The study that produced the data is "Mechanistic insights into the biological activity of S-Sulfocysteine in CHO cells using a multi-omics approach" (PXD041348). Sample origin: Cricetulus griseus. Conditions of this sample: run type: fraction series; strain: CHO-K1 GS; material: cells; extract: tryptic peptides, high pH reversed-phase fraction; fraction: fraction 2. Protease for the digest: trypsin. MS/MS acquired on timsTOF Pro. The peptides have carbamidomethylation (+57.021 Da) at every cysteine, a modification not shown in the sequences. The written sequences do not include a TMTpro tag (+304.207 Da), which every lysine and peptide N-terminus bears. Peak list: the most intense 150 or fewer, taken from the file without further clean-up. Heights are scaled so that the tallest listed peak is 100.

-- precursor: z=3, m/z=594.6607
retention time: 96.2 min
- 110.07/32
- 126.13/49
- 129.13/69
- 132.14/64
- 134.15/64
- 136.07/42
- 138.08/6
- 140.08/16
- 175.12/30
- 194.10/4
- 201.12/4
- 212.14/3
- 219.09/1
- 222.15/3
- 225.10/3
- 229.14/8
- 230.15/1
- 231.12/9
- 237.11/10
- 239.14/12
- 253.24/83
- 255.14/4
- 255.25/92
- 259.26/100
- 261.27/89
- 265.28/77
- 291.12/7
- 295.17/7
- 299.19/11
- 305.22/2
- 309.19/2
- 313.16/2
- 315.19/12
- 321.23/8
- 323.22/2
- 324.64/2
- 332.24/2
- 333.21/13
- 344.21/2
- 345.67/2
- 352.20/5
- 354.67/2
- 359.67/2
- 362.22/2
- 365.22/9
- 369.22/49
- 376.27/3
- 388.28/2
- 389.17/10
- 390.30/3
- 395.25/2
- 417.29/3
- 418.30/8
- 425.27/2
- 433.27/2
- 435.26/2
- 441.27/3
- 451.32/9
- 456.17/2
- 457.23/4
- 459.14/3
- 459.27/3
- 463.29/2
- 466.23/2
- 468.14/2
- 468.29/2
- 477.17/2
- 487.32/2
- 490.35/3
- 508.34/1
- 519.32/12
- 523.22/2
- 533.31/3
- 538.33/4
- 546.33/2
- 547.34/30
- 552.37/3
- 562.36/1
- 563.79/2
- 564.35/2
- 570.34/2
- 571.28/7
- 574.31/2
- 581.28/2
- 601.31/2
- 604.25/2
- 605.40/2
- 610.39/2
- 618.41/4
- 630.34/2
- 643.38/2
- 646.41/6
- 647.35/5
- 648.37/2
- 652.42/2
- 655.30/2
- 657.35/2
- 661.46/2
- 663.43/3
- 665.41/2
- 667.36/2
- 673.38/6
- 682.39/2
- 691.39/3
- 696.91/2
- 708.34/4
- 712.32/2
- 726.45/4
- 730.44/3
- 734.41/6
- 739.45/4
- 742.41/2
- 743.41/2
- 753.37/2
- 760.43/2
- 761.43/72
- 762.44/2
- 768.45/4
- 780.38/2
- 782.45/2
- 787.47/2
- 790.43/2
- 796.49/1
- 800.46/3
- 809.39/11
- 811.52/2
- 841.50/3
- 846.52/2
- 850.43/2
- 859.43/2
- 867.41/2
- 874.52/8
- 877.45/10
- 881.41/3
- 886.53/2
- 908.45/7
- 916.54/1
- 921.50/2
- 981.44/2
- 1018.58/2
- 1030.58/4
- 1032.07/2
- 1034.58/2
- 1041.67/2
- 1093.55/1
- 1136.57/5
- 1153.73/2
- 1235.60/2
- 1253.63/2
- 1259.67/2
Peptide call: IEVDLVTHSDPPR (confidence 99%)
PTMs: only the fixed ones
Precursor mass error: -2.3 ppm
Residues the ladder does not order: S9-D10
Peak assignments: 110.07 imm(H); 126.13 reporter ion; 129.13 reporter ion; 132.14 reporter ion; 134.15 reporter ion; 175.12 y1; 255.14 y2-NH3; 345.67 y6-H2O^2+; 352.20 y3-NH3; 354.67 y6^2+; 369.22 y3; 390.30 a1; 418.30 b1; 457.23 int EVDL; 466.23 y4-H2O; 547.34 b2; 571.28 y5; 618.41 a3; 646.41 b3; 708.34 y6; 761.43 b4; 762.44 b4 isotope; 809.39 y7; 846.52 a5; 874.52 b5; 908.45 y8; 1136.57 y10